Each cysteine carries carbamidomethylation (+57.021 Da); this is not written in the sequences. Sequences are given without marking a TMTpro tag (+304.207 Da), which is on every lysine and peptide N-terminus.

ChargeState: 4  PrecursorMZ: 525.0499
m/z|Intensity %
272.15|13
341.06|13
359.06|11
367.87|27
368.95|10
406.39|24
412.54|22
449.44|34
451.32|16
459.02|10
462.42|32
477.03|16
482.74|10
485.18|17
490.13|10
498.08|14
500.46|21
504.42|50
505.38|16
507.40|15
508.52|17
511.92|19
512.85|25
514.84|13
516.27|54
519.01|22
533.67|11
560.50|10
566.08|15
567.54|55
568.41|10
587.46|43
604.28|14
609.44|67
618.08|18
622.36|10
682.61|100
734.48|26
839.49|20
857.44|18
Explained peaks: [(272.15, "y2"), (500.46, "y4"), (587.46, "y5"), (734.48, "y6"), (367.87, "y6++"), (482.74, "y8++"), (462.42, "b6++"), (567.54, "b8++"), (618.08, "b9++"), (682.61, "b10++"), (857.44, "b13++")]
Putative IDs: {"HASPILPITEFSDIPR": "near certain"}
PTMs: only the fixed ones; Monoisotopic mass: 2096.1591 Da; Error: +5.4 ppm; Backbone bonds with an ion: 8 of 15; Protein match: Lamina-associated polypeptide 2, isoforms beta/gamma (TMPO, P42167); Stretches of unproven order: H1-L6, P7-I8, P15-R16

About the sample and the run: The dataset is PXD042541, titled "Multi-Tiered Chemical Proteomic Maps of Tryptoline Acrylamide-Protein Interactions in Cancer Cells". Taxon: Homo sapiens. Protease used: trypsin. Fragmentation was carried out by CID. Fragment m/z values are accurate only to about 0.5.